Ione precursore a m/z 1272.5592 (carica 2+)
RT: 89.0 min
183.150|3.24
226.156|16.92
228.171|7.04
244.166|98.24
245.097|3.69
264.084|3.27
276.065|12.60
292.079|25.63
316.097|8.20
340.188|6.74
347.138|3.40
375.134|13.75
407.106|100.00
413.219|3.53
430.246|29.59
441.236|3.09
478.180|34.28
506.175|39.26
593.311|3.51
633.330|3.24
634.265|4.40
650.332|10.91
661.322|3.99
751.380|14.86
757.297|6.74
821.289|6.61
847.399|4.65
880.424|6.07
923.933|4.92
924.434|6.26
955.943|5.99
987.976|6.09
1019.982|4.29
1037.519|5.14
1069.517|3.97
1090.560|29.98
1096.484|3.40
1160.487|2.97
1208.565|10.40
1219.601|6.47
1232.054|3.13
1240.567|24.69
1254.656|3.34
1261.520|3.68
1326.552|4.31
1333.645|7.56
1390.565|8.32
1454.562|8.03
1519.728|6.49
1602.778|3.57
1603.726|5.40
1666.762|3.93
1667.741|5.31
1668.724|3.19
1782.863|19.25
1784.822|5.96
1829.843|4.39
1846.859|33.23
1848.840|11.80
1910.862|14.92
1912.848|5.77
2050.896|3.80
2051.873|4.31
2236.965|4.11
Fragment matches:
m/z 226.16: y2-H2O
m/z 228.17: internal-VK
m/z 244.17: y2
m/z 245.10: internal-PM(+15.99)
m/z 264.08: a2
m/z 276.07: internal-C(+57.02)D
m/z 292.08: b2
m/z 340.19: internal-EPL
m/z 375.13: internal-C(+57.02)DV
m/z 407.11: b3
m/z 413.22: y3-NH3
m/z 430.25: y3
m/z 441.24: internal-PLET
m/z 478.18: a4
m/z 506.18: b4
m/z 593.31: y4
m/z 634.27: b5
m/z 650.33: y5
m/z 661.32: internal-PLETGY
m/z 751.38: y6
m/z 880.42: y7
m/z 987.98: y16-CH4SO 2+
m/z 1019.98: y16 2+
m/z 1037.52: y17-CH4SO 2+
m/z 1069.52: y17 2+
m/z 1090.56: y9
m/z 1219.60: y10
m/z 1240.57: parent-CH4SO 2+
m/z 1261.52: b10-CH4SO
m/z 1333.65: y11
m/z 1390.57: b11-CH4SO
m/z 1454.56: b11
m/z 1519.73: y12
m/z 1666.76: y13
m/z 1846.86: y15-CH4SO
m/z 1910.86: y15
m/z 2236.97: b18-CH4SO
Call: MC(+57.02)DVKPM(+15.99)M(+15.99)WNEPLETGYWPK
Chance of being right: 0.99
Mods: carbamidomethylation on C2, oxidation on M7 and oxidation on M8 | Theoretical neutral mass: 2543.0993 Da | Mass error: +1.8 ppm | Bond coverage: 15 of 19 | Stretches of unproven order: M1-C2, P6-M7, P12-L13, P19-K20

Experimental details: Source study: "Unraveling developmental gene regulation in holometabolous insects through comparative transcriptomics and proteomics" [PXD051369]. The origin of the sample is Bombyx mori. Recorded for this sample: material: whole animal; time: pupa, day 3 post-pupation; stage: pupa. The peptides result from digestion with trypsin. Instrument and fragmentation method: Orbitrap Exploris 480, HCD.